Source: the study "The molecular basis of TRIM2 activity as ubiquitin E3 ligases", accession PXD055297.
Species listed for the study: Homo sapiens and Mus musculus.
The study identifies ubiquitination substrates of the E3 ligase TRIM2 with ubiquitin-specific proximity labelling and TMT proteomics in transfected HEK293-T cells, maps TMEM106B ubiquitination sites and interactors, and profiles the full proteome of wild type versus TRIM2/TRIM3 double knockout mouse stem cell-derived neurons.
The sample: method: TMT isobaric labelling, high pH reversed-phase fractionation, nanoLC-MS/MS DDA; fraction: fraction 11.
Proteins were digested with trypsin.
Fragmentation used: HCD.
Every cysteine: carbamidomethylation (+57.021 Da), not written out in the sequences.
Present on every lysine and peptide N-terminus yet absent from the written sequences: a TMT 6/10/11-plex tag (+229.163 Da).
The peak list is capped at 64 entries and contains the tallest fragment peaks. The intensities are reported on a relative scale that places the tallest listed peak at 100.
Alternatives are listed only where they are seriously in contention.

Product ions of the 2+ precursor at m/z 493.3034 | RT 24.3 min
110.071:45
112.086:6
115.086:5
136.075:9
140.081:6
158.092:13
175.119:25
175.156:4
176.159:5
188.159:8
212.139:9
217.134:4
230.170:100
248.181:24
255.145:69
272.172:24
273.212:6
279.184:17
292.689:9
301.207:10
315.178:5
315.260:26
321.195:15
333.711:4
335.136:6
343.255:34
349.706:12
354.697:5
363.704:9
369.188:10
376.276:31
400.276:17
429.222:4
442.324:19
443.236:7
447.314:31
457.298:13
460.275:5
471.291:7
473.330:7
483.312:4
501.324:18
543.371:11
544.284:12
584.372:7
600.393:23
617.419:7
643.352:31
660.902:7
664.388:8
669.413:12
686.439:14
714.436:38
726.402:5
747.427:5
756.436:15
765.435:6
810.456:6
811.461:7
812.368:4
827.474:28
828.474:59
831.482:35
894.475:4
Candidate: IVTGNPR, probability 0.95
Modifications: only the fixed ones | Formula: C40[13C]4H77N12[15N]O12 | Error: +0.3 ppm | Intensity explained: 45% | Bonds covered: 6 of 6 | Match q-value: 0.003
Interpreted peaks:
* 175.119 = y1
* 272.172 = y2
* 443.236 = y4
* 544.284 = y5
* 643.352 = y6
* 343.255 = b1
* 442.324 = b2
* 543.371 = b3
* 600.393 = b4
* 714.436 = b5
* 158.092 = y1-NH3
* 255.145 = y2-NH3
* 369.188 = y3-NH3
* 315.260 = a1
* 686.439 = a5
* 112.086 = Imm-R-NH3
* 230.170 = whole tag